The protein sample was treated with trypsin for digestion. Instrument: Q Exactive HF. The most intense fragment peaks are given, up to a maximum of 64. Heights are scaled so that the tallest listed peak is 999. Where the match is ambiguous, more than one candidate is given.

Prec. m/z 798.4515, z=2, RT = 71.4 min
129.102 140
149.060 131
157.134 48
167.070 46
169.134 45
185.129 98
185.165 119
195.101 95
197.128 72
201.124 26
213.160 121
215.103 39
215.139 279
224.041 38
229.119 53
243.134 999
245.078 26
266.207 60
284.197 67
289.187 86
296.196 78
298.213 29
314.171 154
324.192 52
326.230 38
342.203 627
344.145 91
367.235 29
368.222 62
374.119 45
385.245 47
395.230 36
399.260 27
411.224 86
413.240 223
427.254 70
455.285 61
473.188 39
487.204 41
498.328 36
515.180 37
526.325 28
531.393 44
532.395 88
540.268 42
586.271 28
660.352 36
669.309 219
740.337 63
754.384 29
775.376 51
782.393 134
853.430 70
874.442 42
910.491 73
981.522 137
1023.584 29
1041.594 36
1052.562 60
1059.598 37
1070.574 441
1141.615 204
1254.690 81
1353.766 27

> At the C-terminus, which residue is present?
The residue is alanine (A).

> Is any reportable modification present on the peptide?
None to report.

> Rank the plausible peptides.
LEVIAPVVDEEIKAA (prob. 99%)

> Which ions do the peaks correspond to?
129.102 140 unknown
149.060 131 unknown
157.134 48 int IA-CO
167.070 46 unknown
169.134 45 int PV-CO
185.129 98 int IA
185.165 119 int VI-CO
195.101 95 unknown
197.128 72 int PV
201.124 26 int EV-CO
213.160 121 int VI
215.103 39 int VD
215.139 279 a_2
224.041 38 unknown
229.119 53 int EV
243.134 999 b_2
245.078 26 int DE
266.207 60 unknown
284.197 67 int VIA
289.187 86 y_3
296.196 78 int PVV
298.213 29 unknown
314.171 154 int VVD
324.192 52 b_3-H2O
326.230 38 unknown
342.203 627 b_3
344.145 91 int VDE
367.235 29 int APVV
368.222 62 unknown
374.119 45 int DEE
385.245 47 y_4-NH3
395.230 36 unknown
399.260 27 unknown
411.224 86 int PVVD
413.240 223 int EVIA
427.254 70 unknown
455.285 61 b_4
473.188 39 int VDEE
487.204 41 int DEEI
498.328 36 a_5
515.180 37 unknown
526.325 28 b_5
531.393 44 unknown
532.395 88 unknown
540.268 42 int PVVDE
586.271 28 unknown
660.352 36 y_6
669.309 219 int PVVDEE
740.337 63 unknown
754.384 29 unknown
775.376 51 y_7
782.393 134 unknown
853.430 70 unknown
874.442 42 y_8
910.491 73 unknown
981.522 137 unknown
1023.584 29 unknown
1041.594 36 unknown
1052.562 60 y_10-H2O
1059.598 37 unknown
1070.574 441 y_10
1141.615 204 y_11
1254.690 81 y_12
1353.766 27 y_13

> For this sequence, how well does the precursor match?
Theoretical m/z = 798.4482, thus error = +4.2 ppm.

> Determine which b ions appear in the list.
b2, b3, b4 and b5.

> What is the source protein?
Polyribonucleotide nucleotidyltransferase (pnp, A0A2Z6AXE3), residues 234 to 248.